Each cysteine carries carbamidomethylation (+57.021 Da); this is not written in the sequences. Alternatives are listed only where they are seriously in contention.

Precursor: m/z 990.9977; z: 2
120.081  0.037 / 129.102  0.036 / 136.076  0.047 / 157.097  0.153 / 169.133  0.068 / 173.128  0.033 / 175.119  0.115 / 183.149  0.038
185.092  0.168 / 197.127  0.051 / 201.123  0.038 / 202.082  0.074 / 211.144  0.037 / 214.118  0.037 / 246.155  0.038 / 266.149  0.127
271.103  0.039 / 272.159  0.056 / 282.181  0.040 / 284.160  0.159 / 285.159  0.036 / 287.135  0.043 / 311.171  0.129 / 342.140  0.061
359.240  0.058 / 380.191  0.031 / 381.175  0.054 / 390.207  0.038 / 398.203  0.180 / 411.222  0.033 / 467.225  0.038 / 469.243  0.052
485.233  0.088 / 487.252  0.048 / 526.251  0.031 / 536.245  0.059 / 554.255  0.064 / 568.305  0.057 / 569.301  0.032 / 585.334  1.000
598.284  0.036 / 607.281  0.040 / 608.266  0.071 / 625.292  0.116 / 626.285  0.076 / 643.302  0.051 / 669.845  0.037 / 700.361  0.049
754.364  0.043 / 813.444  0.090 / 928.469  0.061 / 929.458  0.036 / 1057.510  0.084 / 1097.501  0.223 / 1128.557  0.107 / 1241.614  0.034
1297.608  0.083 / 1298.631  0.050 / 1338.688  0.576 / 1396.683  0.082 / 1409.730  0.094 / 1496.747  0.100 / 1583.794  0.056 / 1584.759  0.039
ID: SPVNSSAPLAEDIDPELAR - secure, 99%
Mods: none
Molecular formula: C84H137N23O32
Theoretical neutral mass: 1979.9800 Da
Intensity explained: 75%
Protein: Hepatocyte growth factor-regulated tyrosine kinase substrate (HGS, O14964)
Protein positions: 310-328
Observed mass: 1979.981 Da
Residues whose order the peaks leave open: S1-P2, P8-L9, P15-E16
Peak labels: 157.097 (a2); 169.133 (int. PV-CO); 175.119 (y1); 183.149 (int. PL-CO); 185.092 (b2); 197.127 (int. PV); 202.082 (int. NS); 211.144 (int. PL); 214.118 (int. VN); 246.155 (y2); 266.149 (b3-H2O); 282.181 (int. APL); 284.160 (b3); 311.171 (int. PVN); 359.240 (y3); 380.191 (b4-H2O); 381.175 (b4-NH3); 398.203 (b4); 411.222 (int. PLAE); 467.225 (b5-H2O); 485.233 (b5); 526.251 (int. PLAED); 554.255 (b6-H2O); 568.305 (y5-NH3); 585.334 (y5); 625.292 (b7-H2O); 643.302 (b7); 669.845 (y12++); 700.361 (y6); 813.444 (y7); 928.469 (y8); 1057.510 (y9); 1128.557 (y10); 1338.688 (y12); 1409.730 (y13); 1496.747 (y14); 1583.794 (y15)

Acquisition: The analysed material came from Homo sapiens. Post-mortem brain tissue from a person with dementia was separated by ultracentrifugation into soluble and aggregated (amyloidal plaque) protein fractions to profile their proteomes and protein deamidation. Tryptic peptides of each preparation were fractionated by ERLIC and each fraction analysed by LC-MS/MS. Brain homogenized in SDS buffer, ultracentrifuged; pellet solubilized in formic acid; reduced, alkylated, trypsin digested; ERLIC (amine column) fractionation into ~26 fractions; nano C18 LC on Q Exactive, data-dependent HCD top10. The sample: run type: fraction series; material: post-mortem brain tissue; clinical group: dementia; fraction: ERLIC fraction 12. How were the ions fragmented? By HCD.